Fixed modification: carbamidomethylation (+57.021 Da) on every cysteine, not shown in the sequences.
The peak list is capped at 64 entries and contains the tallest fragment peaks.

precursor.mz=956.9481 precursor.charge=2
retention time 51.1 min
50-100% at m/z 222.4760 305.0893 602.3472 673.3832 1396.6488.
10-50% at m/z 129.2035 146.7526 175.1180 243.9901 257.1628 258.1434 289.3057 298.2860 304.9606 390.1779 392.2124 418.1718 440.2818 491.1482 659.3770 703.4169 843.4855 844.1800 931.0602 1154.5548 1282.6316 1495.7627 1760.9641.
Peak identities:
  175.1180 y1
  659.3770 y6
  1154.5548 y10
  1396.6488 y12
  305.0893 b3
  418.1718 b4
  257.1628 y2-NH3
  390.1779 a4
  258.1434 SGL internal
ID: CSGLVNQSNMYGQVTVR
Certainty: 0.90
Chemical formula: C78H129N25O27S2 | Calculated mass: 1911.8931 Da | Error: -6.0 ppm | Cleavages seen: 6 of 16 | Species: Mus musculus

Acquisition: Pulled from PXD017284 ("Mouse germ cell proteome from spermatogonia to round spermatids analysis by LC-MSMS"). The sample analysed here came from Mus musculus. Experimental condition: material: male germ cells; fraction: fraction 4. The protease used was trypsin. Note that the data were acquired on Q Exactive HF with HCD fragmentation.